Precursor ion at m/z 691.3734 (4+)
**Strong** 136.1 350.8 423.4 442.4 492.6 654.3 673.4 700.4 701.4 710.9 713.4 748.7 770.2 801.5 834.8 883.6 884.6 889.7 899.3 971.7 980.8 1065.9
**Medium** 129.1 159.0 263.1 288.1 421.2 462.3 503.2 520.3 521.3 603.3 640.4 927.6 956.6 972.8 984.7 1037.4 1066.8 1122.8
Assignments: y1-H2O+ at 129.1, imm(Y) at 136.1, b2+ at 159.0, b3-H2O+ at 288.1, b4+ at 421.2, y7++ at 442.4, b5-NH3+ at 503.2, b5+ at 520.3, y17+++ at 654.3, y5+ at 673.4, y19+++ at 710.9, y20+++ at 748.7, y14++ at 770.2, y15++ at 834.8, y7+ at 883.6, y7+ iso1 at 884.6, y16++ at 899.3, y17++ at 980.8, y8+ at 984.7, y18++ at 1037.4, y19++ at 1065.9
Rank 1: GTFDVIGLYEEAIKNGATPIQELRK
Match confidence: firm
Modifications: none | Formula: C124H200N32O39 | Calculated mass: 2761.4650 Da | Precursor error: -0.2 ppm | Bonds covered: 12 of 24 | Precursor neutral mass: 2761.464 Da

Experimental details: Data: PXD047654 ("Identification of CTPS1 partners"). Source organism: Homo sapiens. Conditions of this sample: strain: HEK293T; material: cells; extract: GFP-Trap immunoprecipitate, on-bead tryptic digest. The proteins underwent trypsin digestion. For these measurements the instrument was Orbitrap Fusion and fragmentation was done by HCD. Fragments were measured at unit resolution, so match them within 0.5 m/z.